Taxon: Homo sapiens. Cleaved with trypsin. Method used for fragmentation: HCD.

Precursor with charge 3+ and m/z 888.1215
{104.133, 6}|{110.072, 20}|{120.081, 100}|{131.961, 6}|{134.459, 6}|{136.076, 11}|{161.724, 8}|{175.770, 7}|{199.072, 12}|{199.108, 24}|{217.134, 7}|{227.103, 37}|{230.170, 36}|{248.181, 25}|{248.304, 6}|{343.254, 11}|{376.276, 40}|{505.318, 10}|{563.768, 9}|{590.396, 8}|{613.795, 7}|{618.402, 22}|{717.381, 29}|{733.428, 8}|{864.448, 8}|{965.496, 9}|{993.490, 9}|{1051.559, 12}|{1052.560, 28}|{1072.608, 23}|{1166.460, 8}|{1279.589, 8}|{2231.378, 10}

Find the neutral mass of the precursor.
2661.343 Da, calculated as (m/z − 1.00728) × 3.

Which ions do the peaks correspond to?
y1: 376.276
y2: 505.318
y3: 618.402
y4: 733.428
y7: 1072.608
b1: 343.254
b4: 717.381
b5: 864.448
b6: 993.490
a6: 965.496
internal PE-28: 199.108
internal PE: 227.103
immonium F: 120.081
intact tag: 230.170

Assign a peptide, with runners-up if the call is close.
(+229.16)-IMQDFESDTFFPEIDLEK(+229.16) (prob. 99%)